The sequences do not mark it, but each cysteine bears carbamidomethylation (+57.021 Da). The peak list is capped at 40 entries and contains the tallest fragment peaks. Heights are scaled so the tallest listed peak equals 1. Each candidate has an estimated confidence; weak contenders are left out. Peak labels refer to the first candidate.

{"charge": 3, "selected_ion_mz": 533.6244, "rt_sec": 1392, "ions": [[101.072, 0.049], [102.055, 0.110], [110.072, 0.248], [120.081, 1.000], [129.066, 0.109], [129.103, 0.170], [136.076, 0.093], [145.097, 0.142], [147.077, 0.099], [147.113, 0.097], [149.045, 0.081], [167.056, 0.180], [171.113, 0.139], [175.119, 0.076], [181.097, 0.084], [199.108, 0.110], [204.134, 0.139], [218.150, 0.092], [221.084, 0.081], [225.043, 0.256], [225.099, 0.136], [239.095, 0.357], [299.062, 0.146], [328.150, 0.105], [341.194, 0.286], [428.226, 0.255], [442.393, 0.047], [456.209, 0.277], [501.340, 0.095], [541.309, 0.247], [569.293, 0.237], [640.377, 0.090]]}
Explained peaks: 147.113: y1 +K, 204.134: y2 +G, 341.194: y3 +H, 428.226: y4 +S, 541.309: y5 +I, 640.377: y6 +V, 199.108: b2 +PT, 328.150: b3 +E, 456.209: b4 +Q, 569.293: b5 +L, 129.103: y1-H2O, 181.097: b2-H2O, 171.113: a2, 225.099: internal SH, 101.072: immonium Q, 102.055: immonium E, 110.072: immonium H, 120.081: immonium F
Call: PTEQLFATAVISHGK, probability 99%
Molecular formula: C72H115N19O22; Calculated mass: 1597.8464 Da; Precursor error: +3.1 ppm; Order not shown by the fragments: P1-T2, F6-A9

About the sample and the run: Proteins were cut into peptides with trypsin. Instrument = Q Exactive.